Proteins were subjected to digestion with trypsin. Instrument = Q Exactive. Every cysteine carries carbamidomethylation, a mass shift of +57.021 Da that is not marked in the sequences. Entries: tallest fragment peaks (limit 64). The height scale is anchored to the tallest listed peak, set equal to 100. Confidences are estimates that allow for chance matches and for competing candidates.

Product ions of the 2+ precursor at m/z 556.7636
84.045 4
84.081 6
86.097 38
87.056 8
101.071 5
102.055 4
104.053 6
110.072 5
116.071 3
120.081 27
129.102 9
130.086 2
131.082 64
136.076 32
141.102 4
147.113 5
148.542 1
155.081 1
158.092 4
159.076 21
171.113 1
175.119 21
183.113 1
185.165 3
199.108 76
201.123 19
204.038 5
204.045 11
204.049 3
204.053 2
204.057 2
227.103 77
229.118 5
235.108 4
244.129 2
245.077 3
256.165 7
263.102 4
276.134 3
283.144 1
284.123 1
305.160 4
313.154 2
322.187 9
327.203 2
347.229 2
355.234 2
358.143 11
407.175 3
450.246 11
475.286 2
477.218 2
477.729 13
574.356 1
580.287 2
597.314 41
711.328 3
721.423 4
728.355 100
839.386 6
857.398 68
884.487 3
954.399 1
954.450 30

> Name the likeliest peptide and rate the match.
SAPEMFQFR, probability 99%

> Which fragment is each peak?
| m/z | ion |
|---|---|
| 84.045 | Imm-E-H2O |
| 101.071 | Imm-Q |
| 102.055 | Imm-E |
| 104.053 | Imm-M |
| 120.081 | Imm-F |
| 131.082 | a2 |
| 158.092 | y1-NH3 |
| 159.076 | b2 |
| 175.119 | y1 |
| 199.108 | int. PE-CO |
| 227.103 | int. PE |
| 276.134 | int. FQ |
| 305.160 | y2-NH3 |
| 322.187 | y2 |
| 358.143 | int. PEM |
| 407.175 | int. MFQ |
| 450.246 | y3 |
| 477.729 | y7++ |
| 580.287 | y4-NH3 |
| 597.314 | y4 |
| 711.328 | y5-NH3 |
| 728.355 | y5 |
| 839.386 | y6-H2O |
| 857.398 | y6 |
| 954.450 | y7 |

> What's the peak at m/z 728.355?
The ion y5 accounts for m/z 728.355: the last 5 residues (MFQFR), charge 1+.

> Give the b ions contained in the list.
b2.

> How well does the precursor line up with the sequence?
Calc. m/z 556.7633, error +0.5 ppm.

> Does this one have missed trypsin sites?
Zero.